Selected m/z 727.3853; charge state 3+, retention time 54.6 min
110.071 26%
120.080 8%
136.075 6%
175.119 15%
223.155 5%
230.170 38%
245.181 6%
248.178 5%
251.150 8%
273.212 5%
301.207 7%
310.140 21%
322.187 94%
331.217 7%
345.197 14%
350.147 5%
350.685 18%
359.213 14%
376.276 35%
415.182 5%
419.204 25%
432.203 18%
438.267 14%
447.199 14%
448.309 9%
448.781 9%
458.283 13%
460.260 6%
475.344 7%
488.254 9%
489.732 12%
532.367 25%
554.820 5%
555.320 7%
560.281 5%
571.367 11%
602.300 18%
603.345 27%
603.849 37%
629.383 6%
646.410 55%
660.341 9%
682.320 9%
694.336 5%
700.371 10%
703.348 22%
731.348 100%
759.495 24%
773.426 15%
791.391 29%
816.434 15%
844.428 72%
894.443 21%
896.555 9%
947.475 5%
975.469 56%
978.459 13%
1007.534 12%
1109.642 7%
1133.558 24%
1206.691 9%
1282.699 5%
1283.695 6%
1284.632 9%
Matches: {"[TMT6plex]-EENEIMPPDHLNGVK[TMT6plex]": "99%"}
Mass error: -0.4 ppm
Share of listed intensity explained: 60%
Bonds covered: 13 of 14
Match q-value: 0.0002
Protein match: 45 kDa calcium-binding protein (Sdf4, Q61112)
Residues: 51-65
Measured neutral mass: 2179.134 Da
Order not shown by the fragments: P8-D9
Fragment assignments: 731.348 b4 | 844.428 b5 | 975.469 b6 | 646.410 y4 | 230.170 cleaved tag | 603.849 y9^2 13C | 376.276 y1 | 603.345 y9^2 | 110.071 imm H | 532.367 y3 | 759.495 y5 | 703.348 a4 | 310.140 internal PPD | 602.300 b3 | 816.434 a5 | 359.213 b1 | 447.199 internal PPDH | 448.781 y6^2 | 896.555 y6 | 488.254 b2 | 251.150 internal HL | 475.344 y2 | 555.320 y8^2 13C | 331.217 a1 | 629.383 y4-NH3 | 460.260 a2 | 554.820 y8^2 | 350.147 internal PDH | 223.155 internal HL-CO | 947.475 a6 | 560.281 internal PPDHL
Another precursor seems to contribute: [TMT6plex]-DIISDTSGDFR (2+, m/z 727.87): 175.119 y1 | 322.187 y2 | 458.283 b2 | 571.367 b3 | 682.320 y6 | 773.426 b5 | 1133.558 b9

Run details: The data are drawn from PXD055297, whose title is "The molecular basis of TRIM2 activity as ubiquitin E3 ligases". Species in the dataset: Homo sapiens and Mus musculus. Experimental condition: method: TMT isobaric labelling, high pH reversed-phase fractionation, nanoLC-MS/MS DDA; fraction: fraction 7. The digestion used trypsin. Fragmentation | HCD.